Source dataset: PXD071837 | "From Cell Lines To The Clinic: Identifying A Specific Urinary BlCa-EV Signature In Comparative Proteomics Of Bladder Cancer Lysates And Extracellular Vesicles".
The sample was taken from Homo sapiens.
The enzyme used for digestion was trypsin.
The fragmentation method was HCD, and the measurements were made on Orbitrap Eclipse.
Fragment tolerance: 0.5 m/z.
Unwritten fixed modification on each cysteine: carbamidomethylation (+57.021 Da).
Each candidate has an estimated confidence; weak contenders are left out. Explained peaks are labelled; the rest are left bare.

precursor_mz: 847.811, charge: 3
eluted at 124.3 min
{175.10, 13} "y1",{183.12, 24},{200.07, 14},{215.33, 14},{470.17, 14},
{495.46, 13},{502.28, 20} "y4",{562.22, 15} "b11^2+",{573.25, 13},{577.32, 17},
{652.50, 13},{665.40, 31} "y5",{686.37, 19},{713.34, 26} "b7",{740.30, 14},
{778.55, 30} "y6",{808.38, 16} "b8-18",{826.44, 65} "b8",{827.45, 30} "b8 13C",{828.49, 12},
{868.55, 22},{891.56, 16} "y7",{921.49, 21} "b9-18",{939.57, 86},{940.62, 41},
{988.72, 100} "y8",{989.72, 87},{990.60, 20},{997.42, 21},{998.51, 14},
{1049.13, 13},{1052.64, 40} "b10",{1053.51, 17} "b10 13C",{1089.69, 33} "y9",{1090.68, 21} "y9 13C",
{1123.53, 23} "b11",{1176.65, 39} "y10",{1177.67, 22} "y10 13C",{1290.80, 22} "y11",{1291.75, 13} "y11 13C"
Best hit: PGVICDALLIAQNSTPILYTILR
Match probability: 0.99
Modifications: only the fixed ones
Share of listed intensity explained: 56%
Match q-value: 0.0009
Residues whose order the peaks leave open: P1-A7, T20-L22